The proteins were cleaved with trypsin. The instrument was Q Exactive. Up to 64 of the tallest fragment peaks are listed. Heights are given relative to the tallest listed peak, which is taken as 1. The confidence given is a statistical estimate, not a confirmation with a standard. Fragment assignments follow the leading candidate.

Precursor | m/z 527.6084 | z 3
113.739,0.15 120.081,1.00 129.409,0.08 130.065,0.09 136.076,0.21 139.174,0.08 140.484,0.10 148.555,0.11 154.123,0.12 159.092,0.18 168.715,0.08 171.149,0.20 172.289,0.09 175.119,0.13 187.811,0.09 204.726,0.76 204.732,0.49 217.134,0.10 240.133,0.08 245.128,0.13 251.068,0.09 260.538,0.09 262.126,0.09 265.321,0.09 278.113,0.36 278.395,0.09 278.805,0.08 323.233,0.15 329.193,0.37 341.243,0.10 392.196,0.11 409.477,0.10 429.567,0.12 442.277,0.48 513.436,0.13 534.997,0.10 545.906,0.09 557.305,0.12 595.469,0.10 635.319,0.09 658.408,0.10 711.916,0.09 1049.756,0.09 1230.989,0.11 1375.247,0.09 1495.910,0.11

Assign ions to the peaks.
120.081 [immonium F] | 136.076 [immonium Y] | 175.119 [y1] | 278.113 [b2] | 329.193 [y3] | 392.196 [PFF internal] | 442.277 [y4] | 557.305 [y5] | 635.319 [b5]

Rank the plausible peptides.
1) YNIPFFLEDLGPR (almost certain)

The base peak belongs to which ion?
At m/z 120.081: immonium F, corresponding to the immonium ion of phenylalanine.

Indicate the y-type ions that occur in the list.
y1, y3, y4 and y5.